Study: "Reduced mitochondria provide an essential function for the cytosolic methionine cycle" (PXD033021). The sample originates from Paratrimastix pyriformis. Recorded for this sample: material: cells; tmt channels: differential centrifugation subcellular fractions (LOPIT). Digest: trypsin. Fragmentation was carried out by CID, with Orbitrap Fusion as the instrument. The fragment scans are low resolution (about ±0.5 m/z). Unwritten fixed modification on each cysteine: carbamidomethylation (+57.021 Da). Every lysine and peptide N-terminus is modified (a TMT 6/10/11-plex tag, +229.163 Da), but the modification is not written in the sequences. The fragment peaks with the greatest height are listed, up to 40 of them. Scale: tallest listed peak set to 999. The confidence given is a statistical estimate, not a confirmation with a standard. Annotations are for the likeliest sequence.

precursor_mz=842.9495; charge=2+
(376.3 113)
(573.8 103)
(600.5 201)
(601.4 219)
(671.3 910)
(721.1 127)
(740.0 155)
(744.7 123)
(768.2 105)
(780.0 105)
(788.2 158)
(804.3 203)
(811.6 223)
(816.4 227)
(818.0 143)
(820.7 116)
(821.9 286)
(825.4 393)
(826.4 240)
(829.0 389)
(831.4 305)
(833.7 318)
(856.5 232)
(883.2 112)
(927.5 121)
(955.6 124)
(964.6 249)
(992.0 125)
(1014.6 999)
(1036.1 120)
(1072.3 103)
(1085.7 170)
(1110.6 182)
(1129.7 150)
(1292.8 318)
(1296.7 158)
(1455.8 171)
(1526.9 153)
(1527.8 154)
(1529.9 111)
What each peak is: 856.5 = y7, 927.5 = y8, 1014.6 = y9, 1129.7 = y10, 1292.8 = y11, 671.3 = b3, 1110.6 = b8, 1296.7 = b9, 811.6 = b5-H2O, 833.7 = p-H2O^2+
Best hit: YYDSAPLAWLTR
Estimated confidence: 0.99
Alternatives: -
Formula: C77[13C]4H118N17[15N]O21
Monoisotopic mass: 1683.8823 Da
Precursor mass error: +1.2 ppm
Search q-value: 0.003
Source protein: Uncharacterized protein (PAPYR_652, A0ABQ8UVQ0)
Protein positions: 250-261
Species: Paratrimastix pyriformis
Order not shown by the fragments: P6-A8, L10-R12